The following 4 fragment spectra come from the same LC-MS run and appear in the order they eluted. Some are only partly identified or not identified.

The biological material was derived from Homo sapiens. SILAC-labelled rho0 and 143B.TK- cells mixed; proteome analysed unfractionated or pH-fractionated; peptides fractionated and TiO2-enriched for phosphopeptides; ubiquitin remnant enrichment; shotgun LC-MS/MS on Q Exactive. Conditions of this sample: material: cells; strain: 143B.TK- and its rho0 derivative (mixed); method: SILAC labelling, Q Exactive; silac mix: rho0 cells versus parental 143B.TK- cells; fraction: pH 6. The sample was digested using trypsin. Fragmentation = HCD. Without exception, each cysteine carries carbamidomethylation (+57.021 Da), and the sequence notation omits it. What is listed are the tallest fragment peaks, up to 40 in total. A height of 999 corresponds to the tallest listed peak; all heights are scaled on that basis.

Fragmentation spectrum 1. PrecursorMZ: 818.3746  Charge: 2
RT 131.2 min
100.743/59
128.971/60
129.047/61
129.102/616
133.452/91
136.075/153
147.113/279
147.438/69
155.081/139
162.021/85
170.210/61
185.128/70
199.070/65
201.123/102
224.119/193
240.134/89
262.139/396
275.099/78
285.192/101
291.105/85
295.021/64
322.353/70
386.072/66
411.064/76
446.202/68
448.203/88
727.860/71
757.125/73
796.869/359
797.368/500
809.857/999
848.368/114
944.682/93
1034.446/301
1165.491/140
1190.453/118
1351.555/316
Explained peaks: 147.113 [y1 +K]; 262.139 [y2 +D]; 448.203 [y4 +AD]; 848.368 [y8]; 1034.446 [y9 +W]; 1165.491 [y10 +M]; 1351.555 [y12 +GE]; 285.192 [b2 +(+43.01)-KL]; 129.102 [y1-H2O]; 809.857 [parent-NH3²⁺]
Potential peptides:
  (+43.01)-KLGEMWNNTAADDK, very strong, 99%
Chemical formula: C68H106N20O25S
Theoretical neutral mass: 1634.7359 Da
Mass error: -0.7 ppm
Precursor neutral mass: 1634.735 Da
Residues whose order the peaks leave open: K1-L2, G3-E4, N7-A10, A11-D12

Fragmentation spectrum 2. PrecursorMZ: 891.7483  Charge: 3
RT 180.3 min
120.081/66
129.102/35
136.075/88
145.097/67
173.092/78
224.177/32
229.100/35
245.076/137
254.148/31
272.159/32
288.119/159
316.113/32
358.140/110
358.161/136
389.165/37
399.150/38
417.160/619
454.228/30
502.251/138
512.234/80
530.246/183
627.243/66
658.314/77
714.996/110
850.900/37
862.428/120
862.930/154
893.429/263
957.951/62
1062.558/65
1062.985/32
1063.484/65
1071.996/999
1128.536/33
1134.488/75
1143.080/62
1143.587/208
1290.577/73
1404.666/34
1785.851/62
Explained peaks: 454.228 [y4]; 1134.488 [y10]; 1290.577 [y12 +GV]; 1785.851 [y17]; 893.429 [y17²⁺]; 957.951 [y18²⁺ +E]; 1071.996 [y20²⁺ +PM]; 1128.536 [y21²⁺ +I]; 173.092 [b2 +TA]; 288.119 [b3 +D]; 417.160 [b4 +E]; 530.246 [b5 +I]; 129.102 [y1-H2O]; 1062.985 [y20-H2O²⁺]; 1063.484 [y20-NH3²⁺]; 399.150 [b4-H2O]; 512.234 [b5-H2O]; 145.097 [a2]; 389.165 [a4]; 502.251 [a5]; 229.100 [internal PM]; 245.076 [internal DE]; 316.113 [internal ADE]; 358.140 [internal PME]; 358.161 [internal DEI]; 627.243 [internal PMEPGD]; 136.075 [immonium Y]
Potential peptides:
  TADEIPMEPGDIIGVAGNHWDGYSK with an M+1 precursor, strong, 90%
Chemical formula: C117H174N30O40S
Theoretical neutral mass: 2671.2224 Da
Precursor neutral mass: 2672.223 Da (M+1 peak)
Residues whose order the peaks leave open: T1-A2, P6-M7, P9-I13, G14-V15, A16-D21, G22-K25

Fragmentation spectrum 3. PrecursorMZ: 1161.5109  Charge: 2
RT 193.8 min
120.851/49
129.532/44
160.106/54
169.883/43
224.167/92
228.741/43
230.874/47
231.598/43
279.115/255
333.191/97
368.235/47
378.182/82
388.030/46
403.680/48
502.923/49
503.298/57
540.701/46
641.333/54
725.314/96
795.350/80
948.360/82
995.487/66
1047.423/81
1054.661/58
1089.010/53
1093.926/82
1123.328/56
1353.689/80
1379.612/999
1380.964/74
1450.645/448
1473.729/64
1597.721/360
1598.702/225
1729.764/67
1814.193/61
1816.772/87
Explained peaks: 333.191 [y2 +WK]; 503.298 [y4 +AV]; 1379.612 [y12]; 1450.645 [y13 +A]; 1597.721 [y14 +F]; 279.115 [b2 +FM]; 378.182 [b3 +V]
Potential peptides:
  FMVQ(+0.98)SMFAPTDTSDMEAVWK, moderate, 65%
  FMVQSMFAPTDTSDMEAVWK with an M+1 precursor, very weak, 25%
Precursor neutral mass: 2321.007 Da

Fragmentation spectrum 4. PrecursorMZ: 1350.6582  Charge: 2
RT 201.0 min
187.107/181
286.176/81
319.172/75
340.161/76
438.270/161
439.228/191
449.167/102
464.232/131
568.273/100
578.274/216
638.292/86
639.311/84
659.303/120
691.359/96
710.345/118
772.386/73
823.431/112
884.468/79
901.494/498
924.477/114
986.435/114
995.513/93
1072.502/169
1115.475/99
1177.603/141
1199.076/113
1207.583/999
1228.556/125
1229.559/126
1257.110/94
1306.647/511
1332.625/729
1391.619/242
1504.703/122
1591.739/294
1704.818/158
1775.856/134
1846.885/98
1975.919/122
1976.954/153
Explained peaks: 319.172 [y3 +GSR]; 638.292 [y6 +TSM]; 986.435 [y9 +NYA]; 1115.475 [y10 +E]; 1228.556 [y11 +L]; 1391.619 [y12 +Y]; 1504.703 [y13 +I]; 1591.739 [y14 +S]; 1704.818 [y15 +L]; 1775.856 [y16 +A]; 1846.885 [y17 +A]; 1975.919 [y18 +E]; 1207.583 [y24²⁺]; 1257.110 [y25²⁺ +V]; 1306.647 [y26²⁺ +V]; 187.107 [b2 +SV]; 286.176 [b3 +V]; 924.477 [b11]; 995.513 [b12 +A]; 1199.076 [y24-NH3²⁺]; 340.161 [internal PGGGA]; 439.228 [internal PGGGAV]; 1229.559 [y11 13C]
Potential peptides:
  SVVPGGGAVEAALSIYLENYATSMGSR with an M+1 precursor, strong, 90%
Chemical formula: C117H187N31O40S
Theoretical neutral mass: 2698.3272 Da
Precursor neutral mass: 2699.302 Da (M+1 peak)
Residues whose order the peaks leave open: P4-V9, N19-A21, T22-M24, G25-R27